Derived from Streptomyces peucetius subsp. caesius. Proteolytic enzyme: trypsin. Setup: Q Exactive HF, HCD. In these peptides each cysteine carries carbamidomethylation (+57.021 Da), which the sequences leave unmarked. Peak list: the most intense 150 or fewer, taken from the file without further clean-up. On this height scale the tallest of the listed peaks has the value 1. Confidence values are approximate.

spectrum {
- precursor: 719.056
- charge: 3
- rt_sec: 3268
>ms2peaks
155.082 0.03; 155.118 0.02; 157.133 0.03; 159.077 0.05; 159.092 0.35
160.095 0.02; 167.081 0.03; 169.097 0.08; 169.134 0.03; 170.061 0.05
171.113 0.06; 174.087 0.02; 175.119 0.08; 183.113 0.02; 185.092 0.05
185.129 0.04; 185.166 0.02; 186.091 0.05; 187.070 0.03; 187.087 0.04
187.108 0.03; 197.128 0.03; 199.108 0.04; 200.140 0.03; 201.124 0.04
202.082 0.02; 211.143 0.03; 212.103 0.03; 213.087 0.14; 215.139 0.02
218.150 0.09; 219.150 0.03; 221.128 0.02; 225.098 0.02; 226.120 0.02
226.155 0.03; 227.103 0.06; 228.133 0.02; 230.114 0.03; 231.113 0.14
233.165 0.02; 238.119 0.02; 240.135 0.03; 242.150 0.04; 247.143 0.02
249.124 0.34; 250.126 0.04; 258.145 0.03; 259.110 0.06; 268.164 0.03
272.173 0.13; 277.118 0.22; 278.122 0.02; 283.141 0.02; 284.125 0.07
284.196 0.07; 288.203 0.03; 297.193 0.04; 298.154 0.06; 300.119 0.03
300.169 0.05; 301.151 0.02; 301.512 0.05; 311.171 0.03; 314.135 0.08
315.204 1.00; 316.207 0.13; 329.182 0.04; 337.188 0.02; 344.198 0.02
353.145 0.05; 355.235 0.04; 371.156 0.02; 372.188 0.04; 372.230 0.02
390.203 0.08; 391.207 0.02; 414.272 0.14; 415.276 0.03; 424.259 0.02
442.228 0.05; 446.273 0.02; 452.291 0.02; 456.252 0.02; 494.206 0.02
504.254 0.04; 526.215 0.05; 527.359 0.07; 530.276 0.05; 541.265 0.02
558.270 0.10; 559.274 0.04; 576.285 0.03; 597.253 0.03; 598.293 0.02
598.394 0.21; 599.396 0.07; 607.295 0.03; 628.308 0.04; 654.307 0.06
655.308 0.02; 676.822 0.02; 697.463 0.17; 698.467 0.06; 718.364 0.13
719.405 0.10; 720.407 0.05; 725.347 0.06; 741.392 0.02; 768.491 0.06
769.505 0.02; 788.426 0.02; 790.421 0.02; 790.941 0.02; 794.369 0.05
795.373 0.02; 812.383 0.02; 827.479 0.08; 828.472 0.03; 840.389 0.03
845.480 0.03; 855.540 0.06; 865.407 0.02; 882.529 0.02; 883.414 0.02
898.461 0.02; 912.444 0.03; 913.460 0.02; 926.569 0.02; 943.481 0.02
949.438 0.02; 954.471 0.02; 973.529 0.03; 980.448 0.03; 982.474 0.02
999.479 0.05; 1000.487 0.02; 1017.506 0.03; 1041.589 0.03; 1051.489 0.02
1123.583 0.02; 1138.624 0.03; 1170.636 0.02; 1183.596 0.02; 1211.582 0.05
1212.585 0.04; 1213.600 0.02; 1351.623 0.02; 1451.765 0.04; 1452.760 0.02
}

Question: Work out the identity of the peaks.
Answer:
internal-AL-CO	157.133
internal-AS	159.077
immonium W	159.092
immonium W M+1	160.095
internal-SP-H2O	167.081
internal-PA	169.097
internal-VP-CO	169.134
internal-AV	171.113
internal-SP	185.092
internal-AL	185.129
internal-DA	187.070
internal-VP	197.128
internal-PE-CO	199.108
y2-H2O	200.140
y2-NH3	201.124
internal-ASA-H2O	212.103
internal-PD	213.087
y2	218.150
internal-KP	226.155
internal-PE	227.103
internal-ASA	230.114
internal-SAV-H2O	240.135
internal-AVA	242.150
a2	249.124
a2 M+1	250.126
internal-SAV	258.145
b2-H2O	259.110
internal-VPA	268.164
b2	277.118
b2 M+1	278.122
internal-PDA	284.125
internal-VAL	284.196
y3-H2O	297.193
internal-SPD	300.119
internal-LW	300.169
internal-PES	314.135
y3	315.204
y3 M+1	316.207
internal-ASAV	329.182
internal-AVAL	355.235
internal-SPDA	371.156
b3-H2O	372.188
b3	390.203
b3 M+1	391.207
y4	414.272
y4 M+1	415.276
internal-KPES	442.228
internal-PESPD	526.215
y5	527.359
internal-PDASAV	541.265
b4-H2O	558.270
b4-H2O M+1	559.274
b4	576.285
internal-PESPDA	597.253
y6	598.394
y6 M+1	599.396
y7	697.463
y7 M+1	698.467
y8	768.491
y9	855.540
y10	926.569
b8	1017.506
y11	1041.589
b10-H2O	1211.582
b10-H2O M+1	1212.585
y15	1451.765
y15 M+1	1452.760

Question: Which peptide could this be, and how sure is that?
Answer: EFLWKPESPDASAVALVPAK 0.99

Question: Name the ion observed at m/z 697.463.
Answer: You are looking at y7 at m/z 697.463, which corresponds to the last 7 residues (VALVPAK), charge 1+.